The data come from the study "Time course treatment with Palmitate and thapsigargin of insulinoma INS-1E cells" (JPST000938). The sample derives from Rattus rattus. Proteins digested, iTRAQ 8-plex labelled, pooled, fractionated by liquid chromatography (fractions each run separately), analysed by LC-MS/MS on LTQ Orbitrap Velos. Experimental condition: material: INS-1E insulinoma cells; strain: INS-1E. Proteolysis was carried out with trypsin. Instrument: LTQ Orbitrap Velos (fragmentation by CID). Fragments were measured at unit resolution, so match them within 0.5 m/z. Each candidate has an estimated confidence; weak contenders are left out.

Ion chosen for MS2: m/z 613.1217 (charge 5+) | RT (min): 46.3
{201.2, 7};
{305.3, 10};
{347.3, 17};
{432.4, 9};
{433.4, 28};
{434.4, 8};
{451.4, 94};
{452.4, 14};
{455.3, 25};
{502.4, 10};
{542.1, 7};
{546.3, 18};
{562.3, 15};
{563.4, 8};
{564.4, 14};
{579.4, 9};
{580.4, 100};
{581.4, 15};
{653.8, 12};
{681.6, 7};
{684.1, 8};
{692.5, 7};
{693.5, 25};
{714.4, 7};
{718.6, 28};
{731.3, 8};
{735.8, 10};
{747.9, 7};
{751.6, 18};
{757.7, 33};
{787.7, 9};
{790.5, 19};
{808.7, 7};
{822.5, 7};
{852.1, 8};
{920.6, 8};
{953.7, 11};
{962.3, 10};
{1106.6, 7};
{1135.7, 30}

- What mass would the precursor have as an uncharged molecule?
  The m/z less the proton mass (1.00728), all multiplied by 5, is 3060.572 Da.

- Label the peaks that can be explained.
  y3++ or b3++ = 347.3, b1 = 433.4, b1 isotope = 434.4, y1 = 451.4, y1 isotope = 452.4, b5++ = 455.3, b2 = 546.3, y2-H2O = 562.3, y2 = 580.4, y2 isotope = 581.4, y3 = 693.5, y16+++ = 718.6, y18+++ = 790.5, b4 = 822.5, b14++ = 962.3, b17++ = 1135.7

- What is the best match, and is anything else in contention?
  (itraq8)-QLM(ox)ESPANEM(ox)TPTRFAEVIEK(itraq8)
Confidence: 99%
Alternatives: none

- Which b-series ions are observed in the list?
  b1, b2, b4, b5, b14 and b17.

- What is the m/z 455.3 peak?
  m/z 455.3 is due to b5++, that is, the first 5 residues (QLMES), charge 2+.